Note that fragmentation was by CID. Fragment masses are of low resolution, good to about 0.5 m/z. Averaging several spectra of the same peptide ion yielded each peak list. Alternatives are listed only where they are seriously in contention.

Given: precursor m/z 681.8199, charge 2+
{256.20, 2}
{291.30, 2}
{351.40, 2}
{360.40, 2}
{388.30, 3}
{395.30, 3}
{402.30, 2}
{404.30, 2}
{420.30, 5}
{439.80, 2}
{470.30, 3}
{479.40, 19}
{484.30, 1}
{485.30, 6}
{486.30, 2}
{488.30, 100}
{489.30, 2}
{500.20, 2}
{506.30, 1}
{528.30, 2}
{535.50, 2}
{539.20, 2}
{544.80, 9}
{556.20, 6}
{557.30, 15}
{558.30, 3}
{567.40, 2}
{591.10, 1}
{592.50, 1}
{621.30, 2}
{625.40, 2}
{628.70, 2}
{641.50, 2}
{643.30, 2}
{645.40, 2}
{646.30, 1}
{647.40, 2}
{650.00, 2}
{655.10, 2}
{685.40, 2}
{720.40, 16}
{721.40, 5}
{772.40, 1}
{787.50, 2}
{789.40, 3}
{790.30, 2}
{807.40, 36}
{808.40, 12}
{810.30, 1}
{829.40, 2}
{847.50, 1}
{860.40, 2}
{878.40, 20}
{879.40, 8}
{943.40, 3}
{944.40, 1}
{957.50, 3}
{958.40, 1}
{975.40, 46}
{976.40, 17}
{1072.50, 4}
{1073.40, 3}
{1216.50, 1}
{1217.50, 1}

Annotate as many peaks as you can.
y3 291.30
y4 420.30
y5 557.30
y6 720.40
y7 807.40
y8 878.40
y9 975.40
y9++ 488.30
y10++ 544.80
b3 388.30
b4 485.30
b8 943.40
b9 1072.50
y7-H2O 789.40
y7-H2O++ 395.30
y8-H2O 860.40
y9-H2O 957.50
y9-H2O++ 479.40
b4 iso1 486.30
y5 iso1 558.30
y6 iso1 721.40
y7 iso1 808.40
y8 iso1 879.40
b8 iso1 944.40
y9-H2O iso1 958.40
y9 iso1 976.40
b9 iso1 1073.40

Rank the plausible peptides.
E(-18.01)YLPASYHEGSK
Assignment confidence: very high

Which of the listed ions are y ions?
y3, y4, y5, y6, y7, y8, y9 and y10.